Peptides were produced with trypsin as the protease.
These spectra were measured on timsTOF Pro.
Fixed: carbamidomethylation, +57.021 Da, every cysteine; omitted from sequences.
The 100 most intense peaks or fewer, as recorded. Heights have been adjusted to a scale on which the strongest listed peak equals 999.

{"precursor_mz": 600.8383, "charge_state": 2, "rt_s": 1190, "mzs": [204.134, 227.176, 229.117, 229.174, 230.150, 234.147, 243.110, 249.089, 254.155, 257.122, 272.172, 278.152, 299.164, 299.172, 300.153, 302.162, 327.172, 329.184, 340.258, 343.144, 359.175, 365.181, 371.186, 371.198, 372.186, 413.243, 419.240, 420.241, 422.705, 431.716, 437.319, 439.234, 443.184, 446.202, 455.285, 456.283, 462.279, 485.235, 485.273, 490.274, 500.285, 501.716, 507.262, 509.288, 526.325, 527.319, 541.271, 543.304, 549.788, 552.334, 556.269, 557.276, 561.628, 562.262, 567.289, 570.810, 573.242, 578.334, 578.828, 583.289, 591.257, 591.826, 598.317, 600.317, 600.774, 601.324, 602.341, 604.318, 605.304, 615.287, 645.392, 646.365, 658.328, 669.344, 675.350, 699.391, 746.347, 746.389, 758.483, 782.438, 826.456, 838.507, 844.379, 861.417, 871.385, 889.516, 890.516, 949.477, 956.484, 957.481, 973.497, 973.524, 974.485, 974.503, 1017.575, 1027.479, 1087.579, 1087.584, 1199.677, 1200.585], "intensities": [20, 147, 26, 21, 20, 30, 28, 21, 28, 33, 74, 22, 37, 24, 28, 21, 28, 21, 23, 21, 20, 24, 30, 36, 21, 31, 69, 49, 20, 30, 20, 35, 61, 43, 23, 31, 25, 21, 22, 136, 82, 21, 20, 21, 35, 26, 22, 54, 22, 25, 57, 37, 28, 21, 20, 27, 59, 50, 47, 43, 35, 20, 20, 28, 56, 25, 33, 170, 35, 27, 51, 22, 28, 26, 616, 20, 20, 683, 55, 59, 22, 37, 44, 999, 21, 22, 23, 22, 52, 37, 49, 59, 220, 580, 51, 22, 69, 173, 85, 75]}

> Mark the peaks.
b2 = 227.176; int ID = 229.117; int AAN = 257.122; y2 = 272.172; int IDA = 300.153; b3 = 340.258; y7-NH3²⁺ = 365.181; y3 = 419.240; y8-NH3²⁺ = 422.705; b4 = 455.285; y4 = 490.274; b5 = 526.325; precursor-H2O²⁺ = 591.826; y5 = 604.318; y6-NH3 = 658.328; y6 = 675.350; y7 = 746.389; b8 = 782.438; y8 = 861.417; y9-H2O = 956.484; y9-H2O iso1 = 957.481; y9 = 974.503; y10 = 1087.584

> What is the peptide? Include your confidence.
LLIDAANAFPR
P(correct): 99%

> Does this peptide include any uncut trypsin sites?
The peptide contains none.